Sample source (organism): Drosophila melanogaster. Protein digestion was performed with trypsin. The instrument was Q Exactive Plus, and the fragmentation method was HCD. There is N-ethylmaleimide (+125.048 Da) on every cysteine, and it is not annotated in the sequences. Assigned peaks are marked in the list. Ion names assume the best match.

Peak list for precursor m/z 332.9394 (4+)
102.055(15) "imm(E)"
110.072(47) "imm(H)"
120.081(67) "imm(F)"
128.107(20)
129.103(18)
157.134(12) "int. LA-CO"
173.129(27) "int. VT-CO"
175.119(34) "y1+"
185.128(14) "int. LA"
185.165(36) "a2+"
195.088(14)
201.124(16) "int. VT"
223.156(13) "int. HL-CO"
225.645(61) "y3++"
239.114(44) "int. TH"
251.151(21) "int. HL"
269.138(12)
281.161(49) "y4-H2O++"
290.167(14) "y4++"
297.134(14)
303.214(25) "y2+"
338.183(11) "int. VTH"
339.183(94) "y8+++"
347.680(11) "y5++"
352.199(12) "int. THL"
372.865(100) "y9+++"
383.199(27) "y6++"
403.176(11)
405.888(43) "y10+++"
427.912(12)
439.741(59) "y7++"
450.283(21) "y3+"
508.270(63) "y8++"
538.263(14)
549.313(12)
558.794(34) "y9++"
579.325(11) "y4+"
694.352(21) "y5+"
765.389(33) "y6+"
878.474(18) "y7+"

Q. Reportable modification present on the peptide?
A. The answer is no.

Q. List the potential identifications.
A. LVTHLADEFKR - 0.99

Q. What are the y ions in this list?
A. y1, y2, y3, y4, y5, y6, y7, y8, y9 and y10.

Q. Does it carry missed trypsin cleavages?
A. 1 missed, following K10.

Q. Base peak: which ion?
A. At m/z 372.865: y9+++, corresponding to the last 9 residues (THLADEFKR), charge 3+.